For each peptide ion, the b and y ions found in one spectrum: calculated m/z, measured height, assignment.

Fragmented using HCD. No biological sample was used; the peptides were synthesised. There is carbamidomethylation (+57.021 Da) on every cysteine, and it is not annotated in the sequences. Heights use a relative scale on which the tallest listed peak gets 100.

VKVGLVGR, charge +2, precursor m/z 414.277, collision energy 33
```text
175.12, 14 <y1>;
228.17, 12 <b2>;
232.14, 3 <y2>;
327.24, 6 <b3>;
331.21, 5 <y3>;
364.74, 12 <y7 2+>;
444.29, 4 <y4>;
501.31, 56 <y5>;
600.38, 100 <y6>;
728.48, 6 <y7>
```

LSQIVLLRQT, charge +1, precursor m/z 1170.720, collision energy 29
```text
329.18, 26 <b3>;
404.23, 15 <y3>;
442.27, 35 <b4>;
517.31, 8 <y4>;
541.33, 60 <b5>;
630.39, 12 <y5>;
654.42, 56 <b6>;
767.50, 24 <b7>;
842.55, 7 <y7>;
923.60, 100 <b8>;
970.60, 11 <y8>;
1051.66, 69 <b9>
```

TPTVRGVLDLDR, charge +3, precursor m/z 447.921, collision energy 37
```text
175.12, 55 <y1>;
199.11, 10 <b2>;
290.15, 6 <y2>;
403.23, 52 <y3>;
472.27, 4 <y8 2+>;
518.26, 27 <y4>;
521.80, 23 <y9 2+>;
572.33, 100 <y10 2+>;
612.35, 8 <b6>;
620.85, 32 <y11 2+>;
631.34, 13 <y5>;
730.41, 2 <y6>;
787.43, 15 <y7>
```

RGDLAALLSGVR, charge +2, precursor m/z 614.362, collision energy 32
```text
175.12, 88 <y1>;
214.13, 4 <b2>;
329.16, 100 <b3>;
331.21, 4 <y3>;
349.20, 6 <b7 2+>;
405.75, 7 <b8 2+>;
418.24, 9 <y4>;
442.24, 7 <b4>;
513.28, 6 <b5>;
531.32, 8 <y5>;
584.32, 19 <b6>;
644.41, 14 <y6>;
697.40, 38 <b7>;
715.45, 15 <y7>;
786.48, 20 <y8>;
810.48, 22 <b8>;
897.52, 16 <b9>;
899.57, 89 <y9>;
954.54, 39 <b10>;
1014.59, 10 <y10>;
1053.61, 38 <b11>;
1071.62, 37 <y11>
```

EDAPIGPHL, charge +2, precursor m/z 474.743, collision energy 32
```text
132.10, 4 <y1>;
245.08, 36 <b2>;
269.16, 41 <y2>;
316.11, 4 <b3>;
317.19, 88 <y6 2+>;
352.71, 3 <y7 2+>;
366.21, 25 <y3>;
409.20, 2 <b8 2+>;
423.24, 100 <y4>;
536.32, 47 <y5>;
633.37, 80 <y6>;
704.41, 19 <y7>;
819.44, 6 <y8>
```

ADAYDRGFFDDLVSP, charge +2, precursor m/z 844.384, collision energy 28
```text
116.07, 41 <y1>;
187.07, 2 <b2>;
203.10, 100 <y2>;
258.11, 3 <b3>;
302.17, 2 <y3>;
522.23, 2 <b9 2+>;
579.75, 2 <b10 2+>;
637.26, 35 <b11 2+>;
692.30, 3 <b6>;
693.80, 18 <b12 2+>;
743.34, 3 <b13 2+>;
786.85, 14 <b14 2+>;
896.39, 5 <b8>;
1043.46, 4 <b9>;
1158.49, 5 <b10>;
1273.51, 24 <b11>;
1386.60, 27 <b12>;
1485.66, 46 <b13>;
1572.70, 10 <b14>
```

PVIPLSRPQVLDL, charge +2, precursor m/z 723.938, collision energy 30
```text
132.10, 3 <y1>;
197.13, 100 <b2>;
247.13, 3 <y2>;
310.21, 25 <b3>;
360.21, 1 <y3>;
407.27, 1 <b4>;
544.33, 1 <b10 2+>;
569.33, 8 <y10 2+>;
625.88, 4 <y11 2+>;
684.39, 1 <y6>;
763.48, 1 <b7>;
927.53, 4 <y8>;
1040.61, 3 <y9>;
1087.66, 1 <b10>;
1137.66, 86 <y10>;
1250.75, 12 <y11>;
1349.82, 2 <y12>
```

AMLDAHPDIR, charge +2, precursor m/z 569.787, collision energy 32
```text
175.12, 9 <y1>;
203.08, 26 <b2>;
288.20, 100 <y2>;
316.17, 2 <b3>;
319.17, 6 <y5 2+>;
354.69, 7 <y6 2+>;
403.23, 2 <y3>;
412.21, 10 <y7 2+>;
431.20, 6 <b4>;
468.75, 23 <y8 2+>;
500.28, 43 <y4>;
502.23, 3 <b5>;
534.27, 8 <y9 2+>;
637.34, 20 <y5>;
639.29, 14 <b6>;
708.38, 21 <y6>;
823.41, 30 <y7>;
851.37, 19 <b8>;
936.49, 23 <y8>
```

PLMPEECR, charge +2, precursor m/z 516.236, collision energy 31
```text
175.12, 3 <y1>;
211.14, 65 <b2>;
335.15, 8 <y2>;
342.18, 7 <b3>;
345.65, 10 <y5 2+>;
411.17, 4 <y6 2+>;
464.19, 5 <y3>;
593.23, 4 <y4>;
690.29, 100 <y5>;
821.33, 50 <y6>;
934.41, 16 <y7>
```

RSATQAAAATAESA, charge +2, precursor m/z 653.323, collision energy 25
```text
177.09, 82 <y2>;
306.13, 31 <y3>;
343.68, 3 <b7 2+>;
377.17, 18 <y4>;
379.20, 26 <b8 2+>;
414.72, 35 <b9 2+>;
465.24, 63 <b10 2+>;
478.21, 24 <y5>;
500.76, 34 <b11 2+>;
549.25, 18 <y6>;
565.28, 66 <b12 2+>;
608.80, 51 <b13 2+>;
615.32, 22 <b6>;
620.29, 7 <y7>;
686.36, 37 <b7>;
691.33, 4 <y8>;
757.40, 72 <b8>;
828.43, 100 <b9>;
929.48, 78 <b10>;
1000.52, 72 <b11>;
1129.56, 79 <b12>
```

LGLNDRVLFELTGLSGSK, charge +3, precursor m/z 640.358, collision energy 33
```text
147.11, 8 <y1>;
171.11, 15 <b2>;
234.14, 10 <y2>;
284.20, 3 <b3>;
291.17, 22 <y3>;
325.18, 4 <y7 2+>;
335.19, 4 <b6 2+>;
378.20, 46 <y4>;
384.72, 10 <b7 2+>;
441.26, 6 <b8 2+>;
491.28, 13 <y5>;
513.27, 1 <b5>;
514.80, 4 <b9 2+>;
548.30, 70 <y6>;
579.32, 9 <b10 2+>;
635.86, 3 <b11 2+>;
649.35, 100 <y7>;
669.37, 13 <b6>;
686.39, 2 <b12 2+>;
703.90, 9 <y13 2+>;
761.42, 8 <y14 2+>;
762.44, 54 <y8>;
768.44, 41 <b7>;
818.44, 42 <y15 2+>;
874.98, 23 <y16 2+>;
881.52, 41 <b8>;
891.48, 32 <y9>;
903.49, 90 <y17 2+>;
1028.59, 23 <b9>;
1038.55, 23 <y10>;
1151.63, 4 <y11>;
1157.63, 42 <b10>;
1250.70, 1 <y12>;
1270.72, 4 <b11>;
1428.78, 3 <b13>
```

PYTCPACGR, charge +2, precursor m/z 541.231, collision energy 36
```text
175.12, 7 <y1>;
232.14, 5 <y2>;
261.12, 31 <b2>;
280.63, 5 <y5 2+>;
360.65, 4 <y6 2+>;
362.17, 12 <b3>;
392.17, 4 <y3>;
463.21, 7 <y4>;
522.20, 2 <b4>;
560.26, 87 <y5>;
720.29, 40 <y6>;
821.34, 100 <y7>;
984.40, 45 <y8>
```

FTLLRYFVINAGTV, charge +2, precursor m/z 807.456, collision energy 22
```text
118.09, 10 <y1>;
219.13, 67 <y2>;
249.12, 10 <b2>;
276.16, 40 <y3>;
347.19, 29 <y4>;
461.24, 100 <y5>;
475.29, 5 <b4>;
520.80, 8 <b8 2+>;
574.32, 66 <y6>;
577.34, 11 <b9 2+>;
626.86, 2 <y11 2+>;
631.39, 20 <b5>;
634.36, 37 <b10 2+>;
669.88, 64 <b11 2+>;
673.39, 22 <y7>;
698.39, 34 <b12 2+>;
733.92, 2 <y13 2+>;
748.92, 55 <b13 2+>;
794.46, 14 <b6>;
820.46, 4 <y8>;
941.52, 38 <b7>;
983.52, 3 <y9>;
1040.59, 74 <b8>;
1139.62, 4 <y10>;
1153.68, 95 <b9>;
1267.72, 31 <b10>;
1338.76, 21 <b11>;
1395.78, 16 <b12>
```